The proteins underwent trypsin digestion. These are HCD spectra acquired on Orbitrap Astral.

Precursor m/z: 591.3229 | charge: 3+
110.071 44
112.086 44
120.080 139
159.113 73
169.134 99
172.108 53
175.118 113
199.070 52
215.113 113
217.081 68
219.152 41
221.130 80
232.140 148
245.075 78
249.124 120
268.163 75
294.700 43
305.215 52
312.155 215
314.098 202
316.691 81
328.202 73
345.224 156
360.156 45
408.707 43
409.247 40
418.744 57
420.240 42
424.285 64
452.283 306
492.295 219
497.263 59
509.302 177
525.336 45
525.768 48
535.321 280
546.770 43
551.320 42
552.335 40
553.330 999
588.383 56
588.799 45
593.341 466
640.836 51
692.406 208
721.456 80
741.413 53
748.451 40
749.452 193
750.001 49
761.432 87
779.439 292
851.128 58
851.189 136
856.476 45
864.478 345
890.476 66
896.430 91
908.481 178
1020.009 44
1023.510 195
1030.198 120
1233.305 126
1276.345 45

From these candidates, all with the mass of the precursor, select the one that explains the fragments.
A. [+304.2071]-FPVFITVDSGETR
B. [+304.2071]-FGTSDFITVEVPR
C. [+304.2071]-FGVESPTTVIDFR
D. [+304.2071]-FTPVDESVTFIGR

Select D ([+304.2071]-FTPVDESVTFIGR).

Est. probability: 99%
Peak labels: b2 (553.33) | y5 (593.34) | b5 (864.48) | b1 (452.28) | y7 (779.44) | b2-18 (535.32) | y4 (492.30) | int. PVD (312.16) | y6 (692.41) | y9 (1023.51) | b4 (749.45) | y8 (908.48) | y3 (345.22) | y2 (232.14) | Imm-F (120.08) | int. TF (249.12) | y1 (175.12) | y2-17 (215.11) | y7-18 (761.43) | int. TF-28 (221.13) | a4 (721.46) | int. DE (245.08) | y3-17 (328.20) | int. ES (217.08) | y8-18 (890.48) | a1 (424.29) | cleaved tag (305.22) | int. ES-18 (199.07) | a2 (525.34) | Imm-R-17 (112.09)